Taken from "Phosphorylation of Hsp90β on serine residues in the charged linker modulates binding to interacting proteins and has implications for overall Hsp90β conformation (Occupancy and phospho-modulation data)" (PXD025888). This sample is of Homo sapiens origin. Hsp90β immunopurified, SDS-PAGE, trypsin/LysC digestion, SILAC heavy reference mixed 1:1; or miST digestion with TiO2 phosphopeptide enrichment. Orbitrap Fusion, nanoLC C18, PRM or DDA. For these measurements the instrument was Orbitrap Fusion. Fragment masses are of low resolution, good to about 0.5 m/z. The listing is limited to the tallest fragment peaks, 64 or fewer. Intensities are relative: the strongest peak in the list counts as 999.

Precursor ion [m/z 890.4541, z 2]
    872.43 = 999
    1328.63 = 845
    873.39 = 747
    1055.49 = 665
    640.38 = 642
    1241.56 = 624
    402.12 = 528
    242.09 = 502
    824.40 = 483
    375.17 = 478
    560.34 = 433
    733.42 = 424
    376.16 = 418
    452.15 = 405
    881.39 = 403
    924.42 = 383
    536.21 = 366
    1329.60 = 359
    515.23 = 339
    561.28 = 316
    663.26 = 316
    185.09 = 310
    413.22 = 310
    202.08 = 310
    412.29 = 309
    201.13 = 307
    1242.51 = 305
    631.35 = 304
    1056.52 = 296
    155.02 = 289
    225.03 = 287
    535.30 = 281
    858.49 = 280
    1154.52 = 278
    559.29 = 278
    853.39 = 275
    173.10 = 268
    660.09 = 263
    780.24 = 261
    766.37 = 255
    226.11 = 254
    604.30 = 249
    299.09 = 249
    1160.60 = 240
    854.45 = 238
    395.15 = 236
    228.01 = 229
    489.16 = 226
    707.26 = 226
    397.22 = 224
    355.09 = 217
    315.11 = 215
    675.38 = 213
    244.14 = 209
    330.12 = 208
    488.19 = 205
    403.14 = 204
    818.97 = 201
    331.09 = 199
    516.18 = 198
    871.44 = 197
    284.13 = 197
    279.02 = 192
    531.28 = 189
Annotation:
- y_14, 1328.63
- y_11, 1055.49
- y_13, 1241.56
- y_15(2+), 733.42
- b_4, 452.15
- parent-18(2+), 881.39
- y_10, 924.42
- y_14 iso1, 1329.60
- y_1, 185.09
- b_2, 202.08
- y_13 iso1, 1242.51
- y_11 iso1, 1056.52
- y_12, 1154.52
- y_9, 853.39
- y_8, 766.37
- b_7-18, 707.26
- y_3, 355.09
- b_3, 315.11
- y_2, 284.13
Sequence: SNIHSSVMASPGGLSAVR[Label:13C(6)15N(4)] [99%]
Mods: a heavy SILAC label on R18; Theoretical neutral mass: 1778.8973 Da; Taxon: Homo sapiens; Residues whose order the peaks leave open: S1-N2, P11-S15